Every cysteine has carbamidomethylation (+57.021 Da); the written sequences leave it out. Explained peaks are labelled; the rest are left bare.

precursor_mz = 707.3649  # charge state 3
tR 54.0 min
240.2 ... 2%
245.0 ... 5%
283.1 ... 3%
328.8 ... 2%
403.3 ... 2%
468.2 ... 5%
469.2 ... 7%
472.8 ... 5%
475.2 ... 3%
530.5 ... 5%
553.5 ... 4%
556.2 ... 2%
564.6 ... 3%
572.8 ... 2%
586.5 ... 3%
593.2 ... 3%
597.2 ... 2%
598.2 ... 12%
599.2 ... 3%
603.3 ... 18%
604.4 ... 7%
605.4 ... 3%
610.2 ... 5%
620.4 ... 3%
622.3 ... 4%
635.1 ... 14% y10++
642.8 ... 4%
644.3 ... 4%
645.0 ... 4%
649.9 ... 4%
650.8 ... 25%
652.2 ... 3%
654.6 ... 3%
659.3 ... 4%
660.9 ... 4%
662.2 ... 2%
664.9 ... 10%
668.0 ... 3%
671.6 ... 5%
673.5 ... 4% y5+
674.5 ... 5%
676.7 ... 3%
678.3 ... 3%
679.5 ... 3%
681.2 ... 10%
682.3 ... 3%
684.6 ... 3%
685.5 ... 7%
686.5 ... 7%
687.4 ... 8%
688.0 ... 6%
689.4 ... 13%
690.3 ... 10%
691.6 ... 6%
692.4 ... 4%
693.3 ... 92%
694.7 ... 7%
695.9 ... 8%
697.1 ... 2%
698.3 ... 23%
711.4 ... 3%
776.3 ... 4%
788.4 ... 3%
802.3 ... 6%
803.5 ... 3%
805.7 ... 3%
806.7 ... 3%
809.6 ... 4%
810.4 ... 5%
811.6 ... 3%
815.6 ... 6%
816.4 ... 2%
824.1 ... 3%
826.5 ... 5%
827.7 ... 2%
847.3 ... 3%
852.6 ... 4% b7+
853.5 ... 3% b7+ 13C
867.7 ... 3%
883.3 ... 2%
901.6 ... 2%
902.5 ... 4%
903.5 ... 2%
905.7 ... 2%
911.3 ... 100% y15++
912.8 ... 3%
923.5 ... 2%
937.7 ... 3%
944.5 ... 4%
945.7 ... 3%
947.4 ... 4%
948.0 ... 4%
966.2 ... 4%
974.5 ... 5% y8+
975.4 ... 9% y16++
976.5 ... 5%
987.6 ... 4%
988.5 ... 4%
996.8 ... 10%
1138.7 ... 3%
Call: K[+43.0058]KPLNIDYMGEDQLREK 0.75; alternatively KK[+43.0058]PLNIDYMGEDQLREK 0.10; alternatively [+43.0058]-KKPLNIDYMGEDQLREK 0.05
Localization is not certain.
Protein match: Troponin T, slow skeletal muscle (Tnnt1, O88346); Protein's organism: Mus musculus

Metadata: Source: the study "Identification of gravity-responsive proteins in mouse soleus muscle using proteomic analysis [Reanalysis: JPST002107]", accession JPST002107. Sample organism: Mus musculus. Sample conditions: strain: C57BL/6J; material: soleus muscle; treatment: hypergravity. The proteins had been digested by trypsin. Note that the instrument was LTQ Orbitrap Elite. Low-resolution MS/MS; allow 0.5 m/z on fragment masses.